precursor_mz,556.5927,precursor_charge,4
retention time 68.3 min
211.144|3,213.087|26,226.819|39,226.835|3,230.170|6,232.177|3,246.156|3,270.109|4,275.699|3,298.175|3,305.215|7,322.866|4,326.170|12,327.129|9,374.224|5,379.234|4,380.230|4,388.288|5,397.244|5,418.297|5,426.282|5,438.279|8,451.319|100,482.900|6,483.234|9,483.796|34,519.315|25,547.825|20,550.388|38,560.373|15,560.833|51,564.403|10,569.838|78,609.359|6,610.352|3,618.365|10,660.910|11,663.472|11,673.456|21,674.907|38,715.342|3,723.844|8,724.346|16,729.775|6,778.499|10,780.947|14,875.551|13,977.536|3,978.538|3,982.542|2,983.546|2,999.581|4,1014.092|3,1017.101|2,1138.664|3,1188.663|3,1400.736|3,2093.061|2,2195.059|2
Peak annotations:
mz,ion
211.144,int. PL
213.087,int. PD
275.699,y2(2+)
305.215,whole tag
326.170,int. LPD
426.282,b2(2+)
438.279,y5(2+)
451.319,y1
483.796,b3(2+)
519.315,b4(2+)
550.388,y2
560.833,b5-18(2+)
569.838,b5(2+)
609.359,b6-18(2+)
618.365,b6(2+)
663.472,y3
674.907,b7(2+)
778.499,y4
780.947,b9(2+)
875.551,y5
1138.664,b5
Best match: [+304.2071]-K[+304.2071]NDATPLPDLVK[+304.2071] (firm)
Theoretical neutral mass: 2222.3456 Da
Precursor mass error: -1.8 ppm
Organism: Bdellovibrio bacteriovorus
Observed mass: 2222.342 Da

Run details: The material is from Bdellovibrio bacteriovorus HD100. Experimental condition: strain: HD100 and K-12 MG1655; material: cell pellet; genotype: wild type; medium: Ca/HEPES buffer. The protein sample was treated with trypsin for digestion. Which instrument? Orbitrap Fusion Lumos.